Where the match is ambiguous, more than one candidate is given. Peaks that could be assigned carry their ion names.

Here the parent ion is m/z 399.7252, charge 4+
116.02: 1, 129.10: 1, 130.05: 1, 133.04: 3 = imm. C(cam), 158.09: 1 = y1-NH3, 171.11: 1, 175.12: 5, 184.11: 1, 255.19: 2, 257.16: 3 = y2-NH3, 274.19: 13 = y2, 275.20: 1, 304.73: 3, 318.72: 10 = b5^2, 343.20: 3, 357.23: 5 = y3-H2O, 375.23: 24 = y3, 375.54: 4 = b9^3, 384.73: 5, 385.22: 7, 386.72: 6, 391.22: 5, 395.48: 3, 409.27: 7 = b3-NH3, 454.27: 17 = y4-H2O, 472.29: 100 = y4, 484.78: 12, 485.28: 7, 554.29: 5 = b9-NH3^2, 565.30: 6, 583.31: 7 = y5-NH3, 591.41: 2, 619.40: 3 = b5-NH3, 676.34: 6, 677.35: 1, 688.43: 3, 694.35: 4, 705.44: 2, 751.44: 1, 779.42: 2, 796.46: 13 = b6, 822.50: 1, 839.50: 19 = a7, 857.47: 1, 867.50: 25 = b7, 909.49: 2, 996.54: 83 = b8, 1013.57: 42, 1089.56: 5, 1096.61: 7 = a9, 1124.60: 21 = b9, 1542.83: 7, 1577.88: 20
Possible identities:
* RLRPLC[Carbamidomethyl]AEQPTVR: almost certain
Elemental formula: C67H118N24O19S; Matched intensity: 68%; Bonds covered: 7 of 12

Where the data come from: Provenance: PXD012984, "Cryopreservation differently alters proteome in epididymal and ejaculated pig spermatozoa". Sample from Sus scrofa domesticus. The study compares the proteome of fresh and frozen-thawed boar spermatozoa taken from the cauda epididymis and from the ejaculate of the same boars, which differ in how well they survive freezing. Four sperm sources (fresh and frozen-thawed, epididymal and ejaculated) were quantified by SWATH with three technical replicates each. Sample conditions: material: spermatozoa. Proteins were cut into peptides with trypsin. The experiment used TripleTOF 5600 as its mass spectrometer.